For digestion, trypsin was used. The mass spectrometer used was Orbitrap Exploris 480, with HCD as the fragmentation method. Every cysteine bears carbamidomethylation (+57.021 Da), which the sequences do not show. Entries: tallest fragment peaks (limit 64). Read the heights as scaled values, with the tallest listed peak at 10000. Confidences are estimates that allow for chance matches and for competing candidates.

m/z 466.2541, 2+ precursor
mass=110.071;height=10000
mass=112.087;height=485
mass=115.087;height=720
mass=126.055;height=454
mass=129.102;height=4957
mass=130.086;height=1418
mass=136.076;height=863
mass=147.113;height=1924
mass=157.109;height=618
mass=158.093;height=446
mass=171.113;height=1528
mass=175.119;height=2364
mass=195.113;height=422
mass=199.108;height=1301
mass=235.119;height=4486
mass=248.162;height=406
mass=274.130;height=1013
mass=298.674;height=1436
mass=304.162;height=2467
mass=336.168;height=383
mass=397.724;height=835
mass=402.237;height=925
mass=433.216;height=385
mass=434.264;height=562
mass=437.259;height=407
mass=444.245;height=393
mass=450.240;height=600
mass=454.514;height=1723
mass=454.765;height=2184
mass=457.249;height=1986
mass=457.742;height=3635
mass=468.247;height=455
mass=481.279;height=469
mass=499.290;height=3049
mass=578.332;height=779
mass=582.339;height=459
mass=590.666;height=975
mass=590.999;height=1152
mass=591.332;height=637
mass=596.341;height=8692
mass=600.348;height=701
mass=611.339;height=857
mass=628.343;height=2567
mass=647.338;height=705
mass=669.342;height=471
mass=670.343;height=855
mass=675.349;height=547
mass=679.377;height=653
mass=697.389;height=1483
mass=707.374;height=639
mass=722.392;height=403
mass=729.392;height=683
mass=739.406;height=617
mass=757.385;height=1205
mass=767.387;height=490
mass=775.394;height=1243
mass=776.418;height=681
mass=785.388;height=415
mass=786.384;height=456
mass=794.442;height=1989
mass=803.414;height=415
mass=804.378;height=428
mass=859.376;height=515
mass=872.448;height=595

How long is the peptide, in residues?
9 residues in total.

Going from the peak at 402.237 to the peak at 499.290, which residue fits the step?
Measured gap 97.053 versus residue mass 97.053: a match to proline (P).

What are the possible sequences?
HPTPPPGTK
Estimated probability: 99%

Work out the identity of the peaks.
- immonium H, 110.071
- y1-H2O, 129.102
- y1-NH3, 130.086
- y1, 147.113
- int(PT-CO), 171.113
- int(PP), 195.113
- int(PT), 199.108
- b2, 235.119
- y2, 248.162
- y6^2+, 298.674
- b3, 336.168
- y8^2+, 397.724
- y4, 402.237
- b4, 433.216
- precursor-H2O^2+, 457.249
- precursor-NH3^2+, 457.742
- y5-H2O, 481.279
- y5, 499.290
- y6-H2O, 578.332
- y6, 596.341
- y7-H2O, 679.377
- y7, 697.389
- b8-H2O, 767.387
- b8, 785.388
- y8, 794.442

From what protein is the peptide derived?
DNA topoisomerase I (top1a, Q1ED17), residues 385 to 393.

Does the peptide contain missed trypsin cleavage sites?
Missed sites: 0.

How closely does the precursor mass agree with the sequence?
Theoretical m/z = 466.2534, thus error = +1.4 ppm.